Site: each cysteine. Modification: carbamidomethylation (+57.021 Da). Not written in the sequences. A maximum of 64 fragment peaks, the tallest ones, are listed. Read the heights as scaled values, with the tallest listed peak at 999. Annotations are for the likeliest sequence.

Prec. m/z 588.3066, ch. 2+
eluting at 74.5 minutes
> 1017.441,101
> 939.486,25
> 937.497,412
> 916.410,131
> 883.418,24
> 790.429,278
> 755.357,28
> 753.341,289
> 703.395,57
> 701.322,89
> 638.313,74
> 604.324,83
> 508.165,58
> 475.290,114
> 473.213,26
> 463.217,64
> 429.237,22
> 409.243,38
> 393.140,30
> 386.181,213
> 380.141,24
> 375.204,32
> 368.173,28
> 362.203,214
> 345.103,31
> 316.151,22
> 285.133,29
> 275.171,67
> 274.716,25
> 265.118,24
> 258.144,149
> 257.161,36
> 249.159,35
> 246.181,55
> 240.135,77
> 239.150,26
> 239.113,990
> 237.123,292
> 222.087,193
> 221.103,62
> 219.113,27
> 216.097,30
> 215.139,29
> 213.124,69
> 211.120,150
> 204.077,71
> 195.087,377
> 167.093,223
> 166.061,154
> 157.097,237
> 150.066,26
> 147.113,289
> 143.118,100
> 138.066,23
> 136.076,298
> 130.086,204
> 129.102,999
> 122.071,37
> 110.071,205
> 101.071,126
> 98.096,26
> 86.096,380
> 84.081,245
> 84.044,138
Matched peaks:
ion	m/z
y1 +K	147.113
y2 +Q	275.171
y3 +S	362.203
y4 +L	475.290
y5 +E	604.324
y6 +V	703.395
y7 +S	790.429
y8 +F	937.497
b2 +TH	239.113
b3 +F	386.181
b4 +S	473.213
b6 +VE	701.322
y1-H2O	129.102
y1-NH3	130.086
y2-H2O	257.161
y2-NH3	258.144
b2-H2O	221.103
b3-H2O	368.173
a2	211.120
int SQ	216.097
int HF	285.133
int SVE	316.151
int FSVE	463.217
imm E-H2O	84.044
imm K-NH3	84.081
imm L/I	86.096
imm Q	101.071
imm H	110.071
Peptide matches:
#1 THFSVELSQK: 99%
PTMs: none | Molecular formula: C52H82N14O17 | Theoretical neutral mass: 1174.5982 Da | Explained intensity: 63% | Backbone bonds with an ion: 8 of 9 | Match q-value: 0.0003

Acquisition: The sample: organism: Helicobacter pylori. The peptides result from digestion with trypsin.